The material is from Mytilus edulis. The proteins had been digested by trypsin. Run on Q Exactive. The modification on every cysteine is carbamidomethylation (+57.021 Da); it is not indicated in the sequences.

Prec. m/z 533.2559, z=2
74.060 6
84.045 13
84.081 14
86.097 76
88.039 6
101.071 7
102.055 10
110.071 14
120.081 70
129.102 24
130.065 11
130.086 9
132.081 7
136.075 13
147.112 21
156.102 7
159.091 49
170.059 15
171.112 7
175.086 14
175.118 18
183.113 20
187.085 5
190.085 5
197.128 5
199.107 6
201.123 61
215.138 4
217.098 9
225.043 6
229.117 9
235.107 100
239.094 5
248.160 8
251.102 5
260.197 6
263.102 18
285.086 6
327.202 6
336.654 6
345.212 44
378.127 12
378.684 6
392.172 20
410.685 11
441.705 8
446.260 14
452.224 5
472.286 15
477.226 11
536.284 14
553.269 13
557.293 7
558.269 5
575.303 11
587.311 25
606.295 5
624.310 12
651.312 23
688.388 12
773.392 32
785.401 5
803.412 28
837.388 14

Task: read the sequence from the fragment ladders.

Precursor record: m/z 533.2559 | charge 2+ | neutral mass 1064.497 Da.

Starting from water plus a proton (19.018), the y series reads from the C-terminus:
y1 147.112: +128.094 = K
y2 248.160: +101.048 = T
y3 345.212: +97.052 = P
y4 446.260: +101.048 = T
y5 575.303: +129.043 = E
y6 688.388: +113.085 = L/I
y7 803.412: +115.024 = D
What is left from the last y ion to MH+: 262.09 = a gap that may be D + F, or M + M (this step gives no order)

For the b series, read from the N-terminus and start from a proton (1.007):
b2 263.102: +262.095 = a gap that may be D + F, or M + M (this step gives no order)
b3 378.127: +115.025 = D

What the steps support is (262.095 Da)DLETPTK; they leave the rest open. Mass does not tell L from I, so L stands for either.

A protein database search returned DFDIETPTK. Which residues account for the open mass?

262.095 Da is DF, whose residues add up to 262.095.
Whole peptide: calculated 1064.503 Da, measured 1064.497.

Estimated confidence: 99%
Peak identities: 147.11 [y1] | 248.16 [y2] | 345.21 [y3] | 446.26 [y4] | 575.30 [y5] | 688.39 [y6] | 803.41 [y7] | 263.10 [b2] | 378.13 [b3] | 129.10 [y1-H2O] | 130.09 [y1-NH3] | 327.20 [y3-H2O] | 557.29 [y5-H2O] | 785.40 [y7-H2O] | 88.04 [a1] | 235.11 [a2] | 171.11 [internal TP-CO] | 199.11 [internal TP] | 201.12 [internal DI-CO] | 229.12 [internal DI] | 74.06 [immonium T] | 84.05 [immonium E-H2O] | 84.08 [immonium K-NH3] | 86.10 [immonium L/I] | 102.06 [immonium E] | 120.08 [immonium F]